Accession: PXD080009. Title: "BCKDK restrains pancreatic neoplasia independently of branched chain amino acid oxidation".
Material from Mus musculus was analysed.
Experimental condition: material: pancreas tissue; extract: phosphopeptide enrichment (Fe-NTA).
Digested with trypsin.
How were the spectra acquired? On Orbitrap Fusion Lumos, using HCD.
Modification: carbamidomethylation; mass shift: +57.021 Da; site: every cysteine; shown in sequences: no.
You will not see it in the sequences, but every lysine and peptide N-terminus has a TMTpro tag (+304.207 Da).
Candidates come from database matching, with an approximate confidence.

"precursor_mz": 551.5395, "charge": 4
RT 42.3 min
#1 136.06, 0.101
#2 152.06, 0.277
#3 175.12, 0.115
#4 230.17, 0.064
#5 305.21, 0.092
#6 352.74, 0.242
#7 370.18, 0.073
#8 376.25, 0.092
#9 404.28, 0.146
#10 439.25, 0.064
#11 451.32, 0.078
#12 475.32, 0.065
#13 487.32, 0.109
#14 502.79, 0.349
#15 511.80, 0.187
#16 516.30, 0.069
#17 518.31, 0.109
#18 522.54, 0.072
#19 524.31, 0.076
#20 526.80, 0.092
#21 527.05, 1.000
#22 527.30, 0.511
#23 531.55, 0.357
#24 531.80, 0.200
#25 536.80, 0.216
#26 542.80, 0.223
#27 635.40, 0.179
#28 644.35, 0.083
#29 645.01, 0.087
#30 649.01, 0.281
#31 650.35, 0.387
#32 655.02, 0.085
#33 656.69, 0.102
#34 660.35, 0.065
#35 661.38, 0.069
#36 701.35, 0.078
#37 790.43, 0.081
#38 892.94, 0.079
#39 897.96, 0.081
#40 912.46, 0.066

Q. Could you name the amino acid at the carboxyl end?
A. Arginine, symbol R.

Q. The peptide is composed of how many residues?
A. The peptide is 13 residues long.

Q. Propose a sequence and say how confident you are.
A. AVGEEQRS[+79.9663]EEPKR, confident, 99%

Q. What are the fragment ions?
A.
527.05 p-H3PO4^4
527.30 p-H3PO4^4 13C
352.74 y3^2
175.12 y1
376.25 b1
305.21 intact tag
790.43 b5
701.35 b10-H3PO4^2
661.38 b4
516.30 y6-H3PO4^2
475.32 b2

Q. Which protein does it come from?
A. A-kinase anchor protein 12 (Akap12, Q9WTQ5), residues 645 to 657.

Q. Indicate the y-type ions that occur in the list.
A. y1 and y3.

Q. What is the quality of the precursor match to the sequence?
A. A theoretical m/z of 551.5396 puts the error at -0.1 ppm.